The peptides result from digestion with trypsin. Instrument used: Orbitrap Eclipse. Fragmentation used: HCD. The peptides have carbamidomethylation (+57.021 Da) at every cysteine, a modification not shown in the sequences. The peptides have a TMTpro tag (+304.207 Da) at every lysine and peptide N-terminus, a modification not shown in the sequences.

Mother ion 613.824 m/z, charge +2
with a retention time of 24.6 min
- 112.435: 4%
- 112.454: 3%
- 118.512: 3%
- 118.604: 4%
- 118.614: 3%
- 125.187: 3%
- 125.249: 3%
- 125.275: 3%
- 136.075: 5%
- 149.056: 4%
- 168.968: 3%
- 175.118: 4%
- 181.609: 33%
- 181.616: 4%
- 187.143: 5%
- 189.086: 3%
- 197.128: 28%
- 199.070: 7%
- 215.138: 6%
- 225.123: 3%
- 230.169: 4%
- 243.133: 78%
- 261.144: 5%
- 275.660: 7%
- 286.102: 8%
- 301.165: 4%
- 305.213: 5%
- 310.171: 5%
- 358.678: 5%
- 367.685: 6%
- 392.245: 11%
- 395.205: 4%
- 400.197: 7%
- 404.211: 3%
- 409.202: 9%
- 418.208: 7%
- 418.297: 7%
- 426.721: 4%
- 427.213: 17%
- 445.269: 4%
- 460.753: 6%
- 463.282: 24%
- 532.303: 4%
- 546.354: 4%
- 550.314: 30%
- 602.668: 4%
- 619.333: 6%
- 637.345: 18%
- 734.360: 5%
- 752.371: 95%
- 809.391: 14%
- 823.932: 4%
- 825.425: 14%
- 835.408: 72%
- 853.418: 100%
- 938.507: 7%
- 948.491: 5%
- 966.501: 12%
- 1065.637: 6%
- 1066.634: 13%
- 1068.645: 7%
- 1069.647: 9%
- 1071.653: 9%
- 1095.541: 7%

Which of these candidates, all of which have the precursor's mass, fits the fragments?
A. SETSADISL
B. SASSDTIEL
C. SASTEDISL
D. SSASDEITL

Option B, SASSDTIEL. Matched b and y fragment ions: 3 for A, 10 for B, 5 for C and 6 for D.

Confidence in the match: 0.99
Fragment matches:
  853.42 b6
  752.37 b5
  243.13 y2-H2O
  835.41 y8
  550.31 b3
  197.13 int TI-H2O
  463.28 b2
  637.35 b4
  825.43 a6
  966.50 b7
  392.25 b1
  938.51 a7
  1095.54 b8
  619.33 b4-H2O
  215.14 int TI
  305.21 whole tag
  187.14 int TI-CO
  948.49 b7-H2O
  734.36 b5-H2O
  261.14 y2
  532.30 b3-H2O
  445.27 b2-H2O